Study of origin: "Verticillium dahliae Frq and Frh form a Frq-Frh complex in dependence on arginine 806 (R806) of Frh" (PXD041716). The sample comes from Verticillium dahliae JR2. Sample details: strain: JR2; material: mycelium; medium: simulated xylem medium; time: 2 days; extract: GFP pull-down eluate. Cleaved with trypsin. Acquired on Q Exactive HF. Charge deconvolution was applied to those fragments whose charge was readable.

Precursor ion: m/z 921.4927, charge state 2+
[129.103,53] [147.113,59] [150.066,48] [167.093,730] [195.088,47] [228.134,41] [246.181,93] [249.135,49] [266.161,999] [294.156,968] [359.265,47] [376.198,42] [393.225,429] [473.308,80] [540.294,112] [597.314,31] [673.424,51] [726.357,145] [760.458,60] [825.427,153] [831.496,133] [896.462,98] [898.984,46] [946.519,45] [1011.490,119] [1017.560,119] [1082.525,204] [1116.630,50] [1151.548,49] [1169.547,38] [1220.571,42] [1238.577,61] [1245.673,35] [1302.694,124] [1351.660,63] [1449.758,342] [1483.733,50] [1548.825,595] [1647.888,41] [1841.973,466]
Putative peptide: H[Carbamidomethyl]VVFGEVADASSLNIVK
Confidence: 50%
Other candidates: [Carbamidomethyl]-HVVFGEVADASSLNIVK (prob. 35%)
Too few site-determining ions to place the modification firmly.
Measured neutral mass: 1840.971 Da
Marked peaks (top candidate): y1-H2O = 129.103 | y1 = 147.113 | a1 = 167.093 | LN internal = 228.134 | y2 = 246.181 | a2 = 266.161 | b2 = 294.156 | y3 = 359.265 | b3 = 393.225 | y4 = 473.308 | b4 = 540.294 | b5 = 597.314 | y6 = 673.424 | b6 = 726.357 | y7 = 760.458 | b7 = 825.427 | y8 = 831.496 | b8 = 896.462 | y9 = 946.519 | b9 = 1011.490 | y10 = 1017.560 | b10 = 1082.525 | y11 = 1116.630 | b11-H2O = 1151.548 | b12-H2O = 1238.577 | y12 = 1245.673 | y13 = 1302.694 | b13-H2O = 1351.660 | y14 = 1449.758 | y15 = 1548.825 | y16 = 1647.888 | precursor = 1841.973